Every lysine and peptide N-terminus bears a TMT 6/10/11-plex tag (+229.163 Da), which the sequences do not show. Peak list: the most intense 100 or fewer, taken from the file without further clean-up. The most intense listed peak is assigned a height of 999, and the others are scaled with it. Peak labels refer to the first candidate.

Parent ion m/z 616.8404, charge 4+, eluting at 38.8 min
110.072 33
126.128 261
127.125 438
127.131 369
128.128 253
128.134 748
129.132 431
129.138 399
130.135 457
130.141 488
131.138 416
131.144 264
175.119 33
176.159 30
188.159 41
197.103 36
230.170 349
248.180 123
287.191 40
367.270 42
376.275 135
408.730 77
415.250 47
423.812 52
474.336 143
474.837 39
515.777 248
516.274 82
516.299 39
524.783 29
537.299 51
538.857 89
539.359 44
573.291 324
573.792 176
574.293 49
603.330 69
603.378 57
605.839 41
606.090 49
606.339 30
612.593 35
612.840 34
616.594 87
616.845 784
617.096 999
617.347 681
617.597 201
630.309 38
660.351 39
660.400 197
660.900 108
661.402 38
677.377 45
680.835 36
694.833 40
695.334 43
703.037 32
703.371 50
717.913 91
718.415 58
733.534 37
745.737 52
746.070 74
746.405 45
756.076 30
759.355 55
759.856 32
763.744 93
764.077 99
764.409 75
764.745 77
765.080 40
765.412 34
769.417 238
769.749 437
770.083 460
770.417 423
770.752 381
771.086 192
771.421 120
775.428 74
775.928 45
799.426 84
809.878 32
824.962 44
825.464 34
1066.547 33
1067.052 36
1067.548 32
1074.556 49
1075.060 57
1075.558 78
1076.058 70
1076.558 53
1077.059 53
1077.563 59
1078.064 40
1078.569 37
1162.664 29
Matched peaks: [(376.275, "y1 +K"), (733.534, "y2 +K"), (367.270, "y2++"), (423.812, "y3++ +I"), (474.336, "y4++ +T"), (538.857, "y5++ +E"), (603.378, "y6++ +E"), (660.400, "y7++ +N"), (717.913, "y8++ +D"), (775.428, "y9++ +D"), (824.962, "y10++ +V"), (287.191, "b1 +G"), (415.250, "b2 +Q"), (516.299, "b3 +T"), (603.330, "b4 +S"), (660.351, "b5 +G"), (408.730, "b6++ +R"), (515.777, "b8++ +VD"), (573.291, "b9++ +D"), (630.309, "b10++ +N"), (694.833, "b11++ +E"), (759.355, "b12++ +E"), (809.878, "b13++ +T"), (799.426, "b6-NH3"), (612.593, "p-NH3++++"), (616.845, "p++++"), (230.170, "tag ion"), (126.128, "tag reporter"), (127.125, "tag reporter"), (127.131, "tag reporter"), (128.128, "tag reporter"), (128.134, "tag reporter"), (129.132, "tag reporter"), (129.138, "tag reporter"), (130.135, "tag reporter"), (130.141, "tag reporter"), (131.138, "tag reporter"), (131.144, "tag reporter"), (474.837, "y4++ isotope"), (516.274, "b8++ isotope"), (539.359, "y5++ isotope"), (573.792, "b9++ isotope"), (574.293, "b9++ 2nd isotope"), (612.840, "p-NH3++++ isotope"), (617.096, "p++++ isotope"), (617.347, "p++++ 2nd isotope"), (617.597, "p++++ 3rd isotope"), (660.900, "y7++ isotope"), (661.402, "y7++ 2nd isotope"), (695.334, "b11++ isotope"), (718.415, "y8++ isotope"), (759.856, "b12++ isotope"), (775.928, "y9++ isotope"), (825.464, "y10++ isotope")]
Best hit: GQTSGRVDDNEETIKK [99%]
PTMs: only the fixed ones
Calculated mass: 2463.3538 Da
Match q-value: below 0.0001
Order not shown by the fragments: none

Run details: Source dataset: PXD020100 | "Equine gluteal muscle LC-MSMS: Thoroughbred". Biological source: Equus caballus. The sample: strain: Thoroughbred; material: gluteus medius muscle; mixed groups: 5 RER-susceptible and 5 control horses in one TMT11 multiplex. Protease: trypsin. Instrument | Q Exactive HF.